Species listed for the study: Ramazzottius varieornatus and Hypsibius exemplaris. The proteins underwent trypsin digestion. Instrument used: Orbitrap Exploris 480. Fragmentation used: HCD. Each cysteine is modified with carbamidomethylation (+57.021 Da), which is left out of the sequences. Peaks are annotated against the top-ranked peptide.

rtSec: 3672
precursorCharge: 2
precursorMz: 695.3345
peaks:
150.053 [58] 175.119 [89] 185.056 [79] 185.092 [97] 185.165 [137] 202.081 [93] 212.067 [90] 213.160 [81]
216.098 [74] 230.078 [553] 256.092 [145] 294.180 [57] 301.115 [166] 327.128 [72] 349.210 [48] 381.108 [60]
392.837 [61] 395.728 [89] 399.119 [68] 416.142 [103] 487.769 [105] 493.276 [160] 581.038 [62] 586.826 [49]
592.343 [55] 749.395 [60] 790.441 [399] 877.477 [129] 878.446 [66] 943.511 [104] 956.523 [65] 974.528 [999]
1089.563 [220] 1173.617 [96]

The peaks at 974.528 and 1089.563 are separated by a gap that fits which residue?
They sit 115.035 apart, and that matches aspartate (D) (residue mass 115.027).

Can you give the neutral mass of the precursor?
First m/z − 1.00728, then × 2: 1388.654 Da.

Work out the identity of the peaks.
y2 294.180, y5 493.276, y6 592.343, y8 790.441, y8²⁺ 395.728, y9 877.477, y10 974.528, y10²⁺ 487.769, y11 1089.563, b2 230.078, b3 301.115, b4 416.142, y10-H2O 956.523, b2-H2O 212.067, b4-NH3 399.119, a2 202.081, int(PS) 185.092

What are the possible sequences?
DNADPSPTVGAAFK - very strong, 99%

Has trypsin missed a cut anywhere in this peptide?
Missed sites: 0.

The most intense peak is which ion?
The peak at m/z 974.528 belongs to y10, i.e. the last 10 residues (PSPTVGAAFK), charge 1+.

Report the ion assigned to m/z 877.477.
The peak at m/z 877.477 is assigned to y9, which represents the last 9 residues (SPTVGAAFK), charge 1+.

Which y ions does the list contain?
y2, y5, y6, y8, y9, y10 and y11.